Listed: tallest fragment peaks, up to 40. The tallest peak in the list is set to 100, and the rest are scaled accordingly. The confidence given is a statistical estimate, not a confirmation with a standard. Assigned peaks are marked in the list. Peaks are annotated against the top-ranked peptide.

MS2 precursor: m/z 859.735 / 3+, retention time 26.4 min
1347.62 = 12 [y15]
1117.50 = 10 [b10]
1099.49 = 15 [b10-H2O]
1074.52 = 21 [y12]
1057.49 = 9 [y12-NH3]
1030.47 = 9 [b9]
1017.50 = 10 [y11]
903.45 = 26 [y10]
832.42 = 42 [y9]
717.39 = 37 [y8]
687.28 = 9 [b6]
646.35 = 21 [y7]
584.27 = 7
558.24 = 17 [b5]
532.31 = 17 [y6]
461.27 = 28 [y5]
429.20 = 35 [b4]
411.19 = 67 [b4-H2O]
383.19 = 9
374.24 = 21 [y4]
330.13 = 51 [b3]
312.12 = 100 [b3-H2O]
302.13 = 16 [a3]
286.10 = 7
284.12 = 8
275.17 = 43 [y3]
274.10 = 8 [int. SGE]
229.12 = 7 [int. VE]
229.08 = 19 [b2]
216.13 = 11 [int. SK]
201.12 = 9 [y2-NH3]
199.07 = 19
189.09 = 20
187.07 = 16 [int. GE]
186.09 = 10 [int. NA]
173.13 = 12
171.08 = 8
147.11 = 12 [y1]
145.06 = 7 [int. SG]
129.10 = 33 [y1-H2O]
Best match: (ac)-ADTVEESKQSISGEGNADANASVGAK - 99%
Chemical formula: C103H169N31O46 | Monoisotopic mass: 2576.1838 Da | Bonds covered: 19 of 25 | Precursor neutral mass: 2576.183 Da | Residues whose order the peaks leave open: A1-D2, S7-Q9, S12-E14, G24-A25

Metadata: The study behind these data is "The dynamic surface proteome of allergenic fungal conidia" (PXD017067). Sample details: organism: Alternaria alternata; material: resting conidia. The digest was prepared with trypsin. The experiment used Q Exactive as its mass spectrometer.